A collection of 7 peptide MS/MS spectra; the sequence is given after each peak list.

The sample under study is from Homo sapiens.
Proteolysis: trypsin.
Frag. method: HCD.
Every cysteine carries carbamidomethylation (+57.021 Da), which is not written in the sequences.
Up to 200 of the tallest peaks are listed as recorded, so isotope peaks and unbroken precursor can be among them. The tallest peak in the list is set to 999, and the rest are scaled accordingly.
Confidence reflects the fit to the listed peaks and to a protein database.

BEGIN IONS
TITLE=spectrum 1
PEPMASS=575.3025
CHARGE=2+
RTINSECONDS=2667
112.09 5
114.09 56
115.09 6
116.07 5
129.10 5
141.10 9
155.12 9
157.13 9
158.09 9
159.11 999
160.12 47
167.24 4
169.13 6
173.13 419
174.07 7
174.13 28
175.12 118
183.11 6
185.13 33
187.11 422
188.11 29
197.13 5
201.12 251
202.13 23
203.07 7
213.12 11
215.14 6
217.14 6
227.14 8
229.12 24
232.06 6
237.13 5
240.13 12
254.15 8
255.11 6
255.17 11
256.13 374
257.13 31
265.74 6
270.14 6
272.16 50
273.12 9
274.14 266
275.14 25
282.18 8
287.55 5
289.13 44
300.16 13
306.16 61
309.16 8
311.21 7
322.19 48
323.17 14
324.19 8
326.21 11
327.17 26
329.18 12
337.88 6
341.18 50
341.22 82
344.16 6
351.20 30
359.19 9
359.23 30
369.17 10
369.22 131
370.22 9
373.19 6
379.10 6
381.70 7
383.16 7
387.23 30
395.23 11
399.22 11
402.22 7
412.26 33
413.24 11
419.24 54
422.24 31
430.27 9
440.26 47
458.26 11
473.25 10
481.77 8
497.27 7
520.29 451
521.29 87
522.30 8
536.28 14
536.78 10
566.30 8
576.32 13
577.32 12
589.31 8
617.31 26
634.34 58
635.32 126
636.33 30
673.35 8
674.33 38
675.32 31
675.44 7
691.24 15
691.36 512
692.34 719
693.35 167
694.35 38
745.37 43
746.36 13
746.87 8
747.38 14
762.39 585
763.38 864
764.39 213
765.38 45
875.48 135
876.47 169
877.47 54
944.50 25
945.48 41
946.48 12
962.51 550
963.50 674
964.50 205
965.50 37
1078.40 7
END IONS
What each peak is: 175.12: y1 +R; 306.16: y2 +M; 419.24: y3 +I; 520.29: y4 +T; 635.32: y5 +N[Deamidated]; 692.34: y6 +G; 763.38: y7 +A; 876.47: y8 +L; 963.50: y9 +S; 187.11: b2 +SV; 274.14: b3 +S; 387.23: b4 +L; 458.26: b5 +A; 158.09: y1-17; 289.13: y2-17; 402.22: y3-17; 617.31: y5-18; 309.16: y5-18^2; 674.33: y6-18; 675.32: y6-17; 745.37: y7-18; 373.19: y7-18^2; 945.48: y9-18; 473.25: y9-18^2; 256.13: b3-18; 369.22: b4-18; 440.26: b5-18; 497.27: b6-18; 159.11: a2; 359.23: a4; 430.27: a5; 566.30: precursor-18^2; 157.13: internal LA-28; 173.13: internal SL-28; 183.11: internal SL-18; 185.13: internal LA; 197.13: internal TI-18; 201.12: internal SL; 215.14: internal TI; 254.15: internal SLA-18; 272.16: internal SLA; 329.18: internal SLAG; 112.09: immonium R-17; 160.12: a2+i; 174.13: internal SL-28+i; 188.11: b2+i; 202.13: internal SL+i; 257.13: b3-18+i; 275.14: b3+i; 370.22: b4-18+i; 521.29: y4+i; 522.30: y4+2i; 636.33: y5+i; 693.35: y6+i; 694.35: y6+2i; 764.39: y7+i; 765.38: y7+2i; 877.47: y8+i; 946.48: y9-18+i; 964.50: y9+i; 965.50: y9+2i
Rank 1: SVSLAGN[Deamidated]TIMR
Probability correct: 99%
Formula: C47H84N14O17S
Calculated monoisotopic mass: 1148.5860 Da
Error: +3.9 ppm
Matched intensity: 74%
Protein match: Transforming growth factor beta activator LRRC33 (NRROS, Q86YC3)
Species: Homo sapiens

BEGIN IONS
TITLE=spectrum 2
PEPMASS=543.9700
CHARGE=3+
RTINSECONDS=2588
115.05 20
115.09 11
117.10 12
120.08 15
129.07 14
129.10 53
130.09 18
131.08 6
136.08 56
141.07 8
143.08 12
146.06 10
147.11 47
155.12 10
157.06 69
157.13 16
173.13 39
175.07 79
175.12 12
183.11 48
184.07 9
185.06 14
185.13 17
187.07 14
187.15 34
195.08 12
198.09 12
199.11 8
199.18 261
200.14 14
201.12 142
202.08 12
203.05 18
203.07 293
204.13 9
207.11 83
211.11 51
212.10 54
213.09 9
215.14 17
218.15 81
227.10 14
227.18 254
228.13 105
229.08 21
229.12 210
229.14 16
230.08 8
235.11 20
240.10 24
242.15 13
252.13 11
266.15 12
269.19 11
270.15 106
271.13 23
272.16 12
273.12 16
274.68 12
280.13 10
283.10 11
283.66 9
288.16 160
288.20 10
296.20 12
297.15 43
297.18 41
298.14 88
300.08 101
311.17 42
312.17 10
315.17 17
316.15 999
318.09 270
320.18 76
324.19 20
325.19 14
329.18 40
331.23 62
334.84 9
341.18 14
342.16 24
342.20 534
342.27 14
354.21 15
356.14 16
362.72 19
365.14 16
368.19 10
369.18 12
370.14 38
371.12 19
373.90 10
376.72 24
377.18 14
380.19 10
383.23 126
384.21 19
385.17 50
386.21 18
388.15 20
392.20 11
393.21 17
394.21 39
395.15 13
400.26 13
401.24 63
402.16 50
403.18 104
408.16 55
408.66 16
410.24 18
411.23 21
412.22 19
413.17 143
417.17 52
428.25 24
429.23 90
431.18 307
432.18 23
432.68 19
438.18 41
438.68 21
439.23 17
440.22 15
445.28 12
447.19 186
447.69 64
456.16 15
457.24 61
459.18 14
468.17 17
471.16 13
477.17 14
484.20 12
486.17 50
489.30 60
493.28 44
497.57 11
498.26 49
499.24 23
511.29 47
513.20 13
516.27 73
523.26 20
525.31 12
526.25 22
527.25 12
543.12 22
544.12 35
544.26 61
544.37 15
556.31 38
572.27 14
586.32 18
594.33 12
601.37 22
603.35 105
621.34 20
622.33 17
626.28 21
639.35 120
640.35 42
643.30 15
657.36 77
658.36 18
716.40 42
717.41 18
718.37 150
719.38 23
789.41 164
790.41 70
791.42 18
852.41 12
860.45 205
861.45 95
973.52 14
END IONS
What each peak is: 147.11: y1 +K; 218.15: y2 +A; 331.23: y3 +L; 489.30: y5 +SA; 603.35: y6 +N; 718.37: y7 +N[Deamidated]; 789.41: y8 +A; 860.45: y9 +A; 228.13: b2 +VQ; 315.17: b3 +S; 428.25: b4 +L; 556.31: b5 +Q; 657.36: b6 +T; 129.10: y1-18; 130.09: y1-17; 201.12: y2-17; 586.32: y6-17; 386.21: y8-18^2; 211.11: b2-17; 297.15: b3-18; 298.14: b3-17; 410.24: b4-18; 411.23: b4-17; 639.35: b6-18; 200.14: a2; 400.26: a4; 272.16: internal SAL; 273.12: internal NSA; 311.17: internal QSL-18; 329.18: internal QSL; 388.15: internal AN[Deamidated]NS; 229.14: b2+i; 640.35: b6-18+i; 719.38: y7+i; 790.41: y8+i; 791.42: y8+2i
Rank 1: VQSLQTLAAN[Deamidated]NSALAK
Probability correct: 85%
Formula: C69H120N20O25
Calculated monoisotopic mass: 1628.8733 Da
Error: +9.1 ppm
Matched intensity: 22%
Protein match: Collectin-12 (COLEC12, Q5KU26)
Species: Homo sapiens

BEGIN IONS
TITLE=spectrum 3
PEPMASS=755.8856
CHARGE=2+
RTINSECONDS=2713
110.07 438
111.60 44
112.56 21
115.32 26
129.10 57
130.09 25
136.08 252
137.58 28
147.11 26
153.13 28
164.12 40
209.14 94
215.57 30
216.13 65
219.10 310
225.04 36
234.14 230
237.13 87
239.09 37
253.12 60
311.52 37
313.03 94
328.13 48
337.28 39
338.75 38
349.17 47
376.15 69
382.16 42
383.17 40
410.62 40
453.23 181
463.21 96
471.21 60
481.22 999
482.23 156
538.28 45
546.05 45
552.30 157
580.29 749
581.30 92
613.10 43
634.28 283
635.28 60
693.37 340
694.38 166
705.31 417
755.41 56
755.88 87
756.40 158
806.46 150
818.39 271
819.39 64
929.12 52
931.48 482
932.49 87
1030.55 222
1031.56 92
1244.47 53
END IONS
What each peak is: 147.11: y1 +K; 234.14: y2 +S; 349.17: y3 +D; 463.21: y4 +N; 634.28: y6 +GN; 705.31: y7 +A; 818.39: y8 +I; 931.48: y9 +I; 1030.55: y10 +V; 481.22: b4; 580.29: b5 +V; 693.37: b6 +I; 806.46: b7 +I; 129.10: y1-18; 130.09: y1-17; 216.13: y2-18; 453.23: a4; 552.30: a5; 755.88: precursor^2; 209.14: internal HV-28; 237.13: internal HV; 110.07: immonium H; 482.23: b4+i; 581.30: b5+i; 635.28: y6+i; 694.38: b6+i; 819.39: y8+i; 932.49: y9+i; 1031.56: y10+i
Rank 1: [Acetyl]-LGMHVIIAGNNDSK
Probability correct: 99%
Formula: C64H107N19O21S
Calculated monoisotopic mass: 1509.7610 Da
Error: -2.9 ppm
Matched intensity: 77%
Protein match: Polyprenol dehydrogenase (DHRSX, Q8N5I4)
Species: Homo sapiens

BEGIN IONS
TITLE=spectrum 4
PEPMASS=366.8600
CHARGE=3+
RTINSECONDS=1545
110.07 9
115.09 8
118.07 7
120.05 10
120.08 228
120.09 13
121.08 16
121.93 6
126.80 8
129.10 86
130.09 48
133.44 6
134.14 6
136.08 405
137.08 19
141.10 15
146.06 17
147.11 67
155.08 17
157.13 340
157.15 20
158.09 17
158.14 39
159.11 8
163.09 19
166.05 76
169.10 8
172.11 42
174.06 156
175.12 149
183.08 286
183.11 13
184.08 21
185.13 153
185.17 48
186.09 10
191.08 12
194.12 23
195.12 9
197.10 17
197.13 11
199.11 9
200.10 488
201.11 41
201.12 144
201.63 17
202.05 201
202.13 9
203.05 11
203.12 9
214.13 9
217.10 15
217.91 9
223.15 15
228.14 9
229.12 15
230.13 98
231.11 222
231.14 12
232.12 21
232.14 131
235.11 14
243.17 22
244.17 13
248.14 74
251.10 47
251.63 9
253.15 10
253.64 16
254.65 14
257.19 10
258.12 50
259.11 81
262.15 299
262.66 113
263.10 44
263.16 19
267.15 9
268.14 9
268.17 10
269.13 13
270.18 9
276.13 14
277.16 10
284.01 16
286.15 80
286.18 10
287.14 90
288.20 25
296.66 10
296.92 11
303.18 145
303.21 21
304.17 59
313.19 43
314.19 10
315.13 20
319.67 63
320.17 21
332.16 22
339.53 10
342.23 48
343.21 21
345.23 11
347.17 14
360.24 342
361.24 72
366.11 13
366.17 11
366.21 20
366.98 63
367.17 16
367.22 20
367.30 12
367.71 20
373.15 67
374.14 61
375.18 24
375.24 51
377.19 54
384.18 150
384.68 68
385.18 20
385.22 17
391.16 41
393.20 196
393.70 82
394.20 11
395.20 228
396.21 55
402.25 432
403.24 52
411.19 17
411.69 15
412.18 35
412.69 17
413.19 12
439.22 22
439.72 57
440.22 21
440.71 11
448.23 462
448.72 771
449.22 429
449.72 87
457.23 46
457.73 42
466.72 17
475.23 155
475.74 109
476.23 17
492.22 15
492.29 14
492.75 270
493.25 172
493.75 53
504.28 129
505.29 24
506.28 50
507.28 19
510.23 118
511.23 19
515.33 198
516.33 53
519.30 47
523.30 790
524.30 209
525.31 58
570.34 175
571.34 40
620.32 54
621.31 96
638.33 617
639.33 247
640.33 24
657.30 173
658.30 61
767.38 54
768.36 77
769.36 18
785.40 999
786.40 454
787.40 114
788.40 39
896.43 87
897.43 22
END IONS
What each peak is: 147.11: y1 +K; 360.24: y3 +GR; 523.30: y4 +Y; 262.15: y4^2; 638.33: y5 +D; 319.67: y5^2; 785.40: y6 +F; 393.20: y6^2; 457.23: y7^2 +Q; 492.75: y8^2 +A; 185.13: b2 +LA; 313.19: b3 +Q; 129.10: y1-18; 130.09: y1-17; 342.23: y3-18; 343.21: y3-17; 172.11: y3-17^2; 505.29: y4-18; 506.28: y4-17; 253.64: y4-17^2; 620.32: y5-18; 767.38: y6-18; 896.43: y7-17; 448.23: y7-18^2; 448.72: y7-17^2; 157.13: a2; 200.10: internal AQ; 214.13: internal GR; 235.11: internal FD-28; 248.14: internal QF-28; 263.10: internal FD; 276.13: internal QF; 347.17: internal AQF; 377.19: internal YGR; 391.16: internal QFD; 492.22: internal DYGR; 120.08: immonium F; 136.08: immonium Y; 121.08: immonium F+i; 137.08: immonium Y+i; 158.14: a2+i; 201.11: internal AQ+i; 262.66: y4^2+i; 263.16: y4^2+2i; 320.17: y5^2+i; 361.24: y3+i; 393.70: y6^2+i; 394.20: y6^2+2i; 449.22: y7-17^2+i; 449.72: y7-17^2+2i; 457.73: y7^2+i; 493.25: y8^2+i; 493.75: y8^2+2i; 507.28: y4-17+i; 524.30: y4+i; 525.31: y4+2i; 639.33: y5+i; 640.33: y5+2i; 786.40: y6+i; 787.40: y6+2i; 897.43: y7-17+i
Rank 1: LAQFDYGRK at M+1
Probability correct: 90%
Formula: C50H76N14O14
Calculated monoisotopic mass: 1096.5665 Da
Matched intensity: 62%

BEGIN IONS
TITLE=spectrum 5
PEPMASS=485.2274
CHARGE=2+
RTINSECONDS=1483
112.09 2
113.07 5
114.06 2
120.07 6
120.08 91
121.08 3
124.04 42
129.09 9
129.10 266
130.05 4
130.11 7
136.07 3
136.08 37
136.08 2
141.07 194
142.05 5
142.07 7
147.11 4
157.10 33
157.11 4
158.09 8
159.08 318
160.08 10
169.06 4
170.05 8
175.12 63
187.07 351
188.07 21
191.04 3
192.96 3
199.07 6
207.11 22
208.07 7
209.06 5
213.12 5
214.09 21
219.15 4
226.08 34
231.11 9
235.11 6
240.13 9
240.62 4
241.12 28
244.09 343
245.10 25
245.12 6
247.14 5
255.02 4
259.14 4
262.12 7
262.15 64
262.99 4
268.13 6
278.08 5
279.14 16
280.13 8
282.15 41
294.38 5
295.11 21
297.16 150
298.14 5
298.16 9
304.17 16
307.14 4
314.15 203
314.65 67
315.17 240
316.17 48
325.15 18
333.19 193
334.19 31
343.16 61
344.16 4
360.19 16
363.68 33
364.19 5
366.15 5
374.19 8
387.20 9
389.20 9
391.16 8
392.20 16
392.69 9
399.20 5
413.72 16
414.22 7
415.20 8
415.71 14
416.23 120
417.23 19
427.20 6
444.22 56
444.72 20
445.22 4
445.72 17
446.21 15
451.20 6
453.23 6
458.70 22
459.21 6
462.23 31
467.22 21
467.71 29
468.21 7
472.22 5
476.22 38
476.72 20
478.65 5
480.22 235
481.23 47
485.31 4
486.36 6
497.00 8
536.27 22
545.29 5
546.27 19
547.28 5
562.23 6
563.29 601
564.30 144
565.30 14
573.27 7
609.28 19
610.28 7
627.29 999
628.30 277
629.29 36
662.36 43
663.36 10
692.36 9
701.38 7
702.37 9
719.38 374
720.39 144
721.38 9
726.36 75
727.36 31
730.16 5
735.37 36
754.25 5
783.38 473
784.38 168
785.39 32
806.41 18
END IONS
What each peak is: 175.12: y1 +R; 262.15: y2 +S; 333.19: y3 +A; 480.22: y4 +M[Oxidation]; 240.62: y4^2; 627.29: y5 +F; 314.15: y5^2; 726.36: y6 +V; 363.68: y6^2; 783.38: y7 +G; 392.20: y7^2; 187.07: b2 +GE; 244.09: b3 +G; 343.16: b4 +V; 157.11: y1-18; 158.09: y1-17; 245.12: y2-17; 416.23: y4-64; 563.29: y5-64; 609.28: y5-18; 282.15: y5-64^2; 662.36: y6-64; 719.38: y7-64; 360.19: y7-64^2; 169.06: b2-18; 226.08: b3-18; 325.15: b4-18; 472.22: b5-18; 573.27: b6-64; 159.08: a2; 315.17: a4; 453.23: precursor-64^2; 476.22: precursor-18^2; 129.10: internal GV-28; 157.10: internal GV; 219.15: internal VF-28; 247.14: internal VF; 295.11: internal FM[Oxidation]; 304.17: internal GVF; 366.15: internal FM[Oxidation]A; 451.20: internal GVFM[Oxidation]; 112.09: immonium R-17; 120.08: immonium F; 121.08: immonium F+i; 130.11: internal GV-28+i; 160.08: a2+i; 188.07: b2+i; 245.10: b3+i; 314.65: y5^2+i; 316.17: a4+i; 334.19: y3+i; 344.16: b4+i; 364.19: y6^2+i; 392.69: y7^2+i; 417.23: y4-64+i; 476.72: precursor-18^2+i; 481.23: y4+i; 564.30: y5-64+i; 565.30: y5-64+2i; 610.28: y5-18+i; 628.30: y5+i; 629.29: y5+2i; 663.36: y6-64+i; 720.39: y7-64+i; 727.36: y6+i; 784.38: y7+i; 785.39: y7+2i
Rank 1: GEGVFM[Oxidation]ASR
Probability correct: 99%
Formula: C40H64N12O14S
Calculated monoisotopic mass: 968.4386 Da
Error: +1.7 ppm
Matched intensity: 85%
Protein match: Dynein light chain Tctex-type protein 2B (DYNLT2B, Q8WW35)
Species: Homo sapiens

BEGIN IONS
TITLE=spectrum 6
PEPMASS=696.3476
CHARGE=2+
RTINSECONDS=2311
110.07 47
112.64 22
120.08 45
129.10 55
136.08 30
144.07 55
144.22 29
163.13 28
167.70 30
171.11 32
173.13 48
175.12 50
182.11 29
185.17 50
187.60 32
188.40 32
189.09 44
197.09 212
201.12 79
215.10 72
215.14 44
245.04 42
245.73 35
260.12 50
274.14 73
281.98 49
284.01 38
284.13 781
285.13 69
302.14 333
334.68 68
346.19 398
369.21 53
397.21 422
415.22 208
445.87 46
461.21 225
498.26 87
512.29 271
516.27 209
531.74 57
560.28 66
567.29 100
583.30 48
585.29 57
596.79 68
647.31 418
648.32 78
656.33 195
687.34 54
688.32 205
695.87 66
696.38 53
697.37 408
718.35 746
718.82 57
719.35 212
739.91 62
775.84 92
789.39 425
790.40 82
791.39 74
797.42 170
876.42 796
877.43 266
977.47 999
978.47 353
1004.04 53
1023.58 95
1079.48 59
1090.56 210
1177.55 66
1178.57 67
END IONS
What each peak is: 175.12: y1 +R; 346.19: y3 +GN; 461.21: y4 +D; 560.28: y5 +V; 647.31: y6 +S; 718.35: y7 +A; 789.39: y8 +A; 876.42: y9 +S; 977.47: y10 +T; 1090.56: y11 +L; 144.07: b1 +[Acetyl]-T; 215.10: b2 +A; 302.14: b3 +S; 415.22: b4 +L; 516.27: b5 +T; 197.09: b2-18; 284.13: b3-18; 397.21: b4-18; 498.26: b5-18; 585.29: b6-18; 656.33: b7-18; 274.14: a3; 687.34: precursor-18^2; 173.13: internal SL-28; 189.09: internal TS; 201.12: internal SL; 215.14: internal LT; 260.12: internal TSA; 285.13: b3-18+i; 648.32: y6+i; 719.35: y7+i; 790.40: y8+i; 877.43: y9+i; 978.47: y10+i
Rank 1: [Acetyl]-TASLTSAASVDGNR
Probability correct: 99%
Formula: C55H94N18O24
Calculated monoisotopic mass: 1390.6688 Da
Error: +8.5 ppm
Matched intensity: 75%
Protein match: Protein NDRG2 (NDRG2, Q9UN36)
Species: Homo sapiens

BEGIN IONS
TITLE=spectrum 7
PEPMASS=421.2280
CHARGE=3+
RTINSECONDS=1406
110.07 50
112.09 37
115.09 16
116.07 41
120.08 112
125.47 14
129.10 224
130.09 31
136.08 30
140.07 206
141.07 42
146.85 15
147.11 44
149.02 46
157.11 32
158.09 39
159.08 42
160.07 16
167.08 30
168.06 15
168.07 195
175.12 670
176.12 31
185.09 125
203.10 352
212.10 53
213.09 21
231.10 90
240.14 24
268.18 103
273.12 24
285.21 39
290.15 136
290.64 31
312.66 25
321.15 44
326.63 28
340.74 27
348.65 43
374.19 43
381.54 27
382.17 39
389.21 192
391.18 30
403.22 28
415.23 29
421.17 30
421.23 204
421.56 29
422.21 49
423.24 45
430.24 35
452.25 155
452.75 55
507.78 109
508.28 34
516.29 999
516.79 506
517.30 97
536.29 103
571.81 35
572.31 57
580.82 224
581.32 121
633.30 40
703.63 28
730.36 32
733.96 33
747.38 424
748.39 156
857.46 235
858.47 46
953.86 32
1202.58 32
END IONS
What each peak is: 175.12: y1 +R; 290.15: y2 +D; 389.21: y3 +V; 536.29: y4 +F; 747.38: y6 +PN; 374.19: y6^2; 452.25: y7^2 +R; 516.29: y8^2 +K; 580.82: y9^2 +E; 231.10: b2 +TE; 157.11: y1-18; 158.09: y1-17; 273.12: y2-17; 633.30: y5-17; 730.36: y6-17; 507.78: y8-17^2; 571.81: y9-18^2; 572.31: y9-17^2; 213.09: b2-18; 203.10: a2; 415.23: precursor-18^3; 421.23: precursor^3; 212.10: internal PN; 285.21: internal KR; 112.09: immonium R-17; 120.08: immonium F; 176.12: y1+i; 421.56: precursor^3+i; 452.75: y7^2+i; 516.79: y8^2+i; 517.30: y8^2+2i; 581.32: y9^2+i; 748.39: y6+i
Rank 1: TEKRPNFVDR
Probability correct: 99%
Formula: C54H88N18O17
Calculated monoisotopic mass: 1260.6575 Da
Error: +3.7 ppm
Matched intensity: 70%
Protein match: Nonsense-mediated mRNA decay factor SMG8 (SMG8, Q8ND04)
Species: Homo sapiens